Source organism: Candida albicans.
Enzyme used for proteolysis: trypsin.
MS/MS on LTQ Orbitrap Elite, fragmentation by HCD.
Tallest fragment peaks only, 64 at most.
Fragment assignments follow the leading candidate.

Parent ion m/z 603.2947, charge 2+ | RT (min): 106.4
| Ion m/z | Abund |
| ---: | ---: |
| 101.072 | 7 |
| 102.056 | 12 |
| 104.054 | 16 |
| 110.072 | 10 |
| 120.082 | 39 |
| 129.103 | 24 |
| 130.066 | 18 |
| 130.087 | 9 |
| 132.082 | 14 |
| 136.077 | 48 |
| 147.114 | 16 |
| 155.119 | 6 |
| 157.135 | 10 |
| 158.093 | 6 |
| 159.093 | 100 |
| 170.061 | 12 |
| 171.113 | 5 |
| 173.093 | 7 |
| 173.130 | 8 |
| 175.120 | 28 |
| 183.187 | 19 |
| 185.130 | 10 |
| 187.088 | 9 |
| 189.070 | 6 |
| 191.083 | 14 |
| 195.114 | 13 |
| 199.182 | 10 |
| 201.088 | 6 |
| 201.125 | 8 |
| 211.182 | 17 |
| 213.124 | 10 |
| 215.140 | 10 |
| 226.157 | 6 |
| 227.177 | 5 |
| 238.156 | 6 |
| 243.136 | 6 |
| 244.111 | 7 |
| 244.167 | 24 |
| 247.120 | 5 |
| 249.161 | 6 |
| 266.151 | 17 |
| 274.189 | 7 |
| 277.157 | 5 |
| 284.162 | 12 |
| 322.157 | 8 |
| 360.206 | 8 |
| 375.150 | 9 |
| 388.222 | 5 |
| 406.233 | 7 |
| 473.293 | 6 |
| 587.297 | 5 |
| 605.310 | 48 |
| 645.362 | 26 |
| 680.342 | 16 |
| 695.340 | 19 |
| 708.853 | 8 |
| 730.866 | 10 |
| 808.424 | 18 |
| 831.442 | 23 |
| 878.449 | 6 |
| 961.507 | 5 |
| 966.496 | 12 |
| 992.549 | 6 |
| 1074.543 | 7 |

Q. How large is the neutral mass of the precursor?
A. 1204.575 Da, from (m/z − 1.00728) × 2.

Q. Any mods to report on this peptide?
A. Nope.

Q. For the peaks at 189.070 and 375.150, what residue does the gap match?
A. The step is 186.080; tryptophan (W) has residue mass 186.079 and matches it.

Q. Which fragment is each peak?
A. {"y1 +K": 147.114, "y2 +P": 244.167, "y4 +GS": 388.222, "y7 +GSL": 645.362, "y8 +W": 831.442, "y10 +GW": 1074.543, "b2 +MG": 189.070, "b3 +W": 375.150, "y1-18": 129.103, "y1-17": 130.087, "y2-18": 226.157, "immonium M": 104.054, "immonium W": 159.093}

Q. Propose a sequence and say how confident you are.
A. MGWWGSLGSPK - 99%

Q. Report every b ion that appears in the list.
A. b2 and b3.

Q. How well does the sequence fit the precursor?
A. Calculation gives m/z 603.2922, hence an error of +4.1 ppm.

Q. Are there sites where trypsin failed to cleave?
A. Count: 0.

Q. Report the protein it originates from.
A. Cytochrome b-c1 complex subunit 8, mitochondrial (QCR8, A0A1D8PHA2), residues 11 to 21.